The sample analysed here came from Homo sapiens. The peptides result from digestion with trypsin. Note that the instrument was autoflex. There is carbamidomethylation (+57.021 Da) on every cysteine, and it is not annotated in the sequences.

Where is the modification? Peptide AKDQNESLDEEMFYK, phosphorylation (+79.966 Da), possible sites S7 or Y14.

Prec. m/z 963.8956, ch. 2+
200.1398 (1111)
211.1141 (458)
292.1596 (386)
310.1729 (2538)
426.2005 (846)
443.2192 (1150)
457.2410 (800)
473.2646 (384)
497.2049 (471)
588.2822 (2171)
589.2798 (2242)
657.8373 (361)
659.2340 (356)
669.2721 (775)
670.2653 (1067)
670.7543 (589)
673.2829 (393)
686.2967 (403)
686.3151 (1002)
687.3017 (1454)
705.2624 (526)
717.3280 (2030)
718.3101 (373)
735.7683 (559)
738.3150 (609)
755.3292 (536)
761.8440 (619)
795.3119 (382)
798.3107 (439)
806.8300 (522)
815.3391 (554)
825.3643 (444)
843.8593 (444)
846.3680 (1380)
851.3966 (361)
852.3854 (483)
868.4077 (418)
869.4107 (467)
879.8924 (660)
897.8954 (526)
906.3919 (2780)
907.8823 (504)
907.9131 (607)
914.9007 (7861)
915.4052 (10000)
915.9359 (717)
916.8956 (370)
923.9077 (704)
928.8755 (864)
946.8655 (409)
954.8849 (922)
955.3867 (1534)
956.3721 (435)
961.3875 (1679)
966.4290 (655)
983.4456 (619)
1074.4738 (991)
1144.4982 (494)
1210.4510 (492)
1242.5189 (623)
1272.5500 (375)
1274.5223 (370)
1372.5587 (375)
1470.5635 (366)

The site is S7, and the peptide is written AKDQNES[+79.9663]LDEEMFYK. When tested against y2 at 310.1729, y4 at 588.2822 and y5 at 717.3280, the placement at S7 holds and the placement at Y14 does not.

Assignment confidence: 0.99
Ions assigned: prec-H3PO4++ 13C at 915.41, prec-H3PO4++ at 914.90, y2 at 310.17, y4 at 588.28, y5 at 717.33, y7 at 961.39, prec-NH3++ at 955.39, y6 at 846.37, b4 at 443.22, b2 at 200.14, b11++ at 670.27, b6 at 686.32, y8 at 1074.47, prec-H2O++ at 954.88, b4-NH3 at 426.20, y3 at 457.24, b6-NH3 at 669.27, b9-H3PO4 at 983.45, b12++ at 735.77, y13-H3PO4++ at 815.34, b7-H3PO4 at 755.33, y12++ at 806.83, b10 at 1210.45, b8-H3PO4 13C at 869.41, y12-NH3++ at 798.31, b8-H3PO4 at 868.41, y10-H3PO4 at 1272.55, b12-H3PO4 at 1372.56, b12 at 1470.56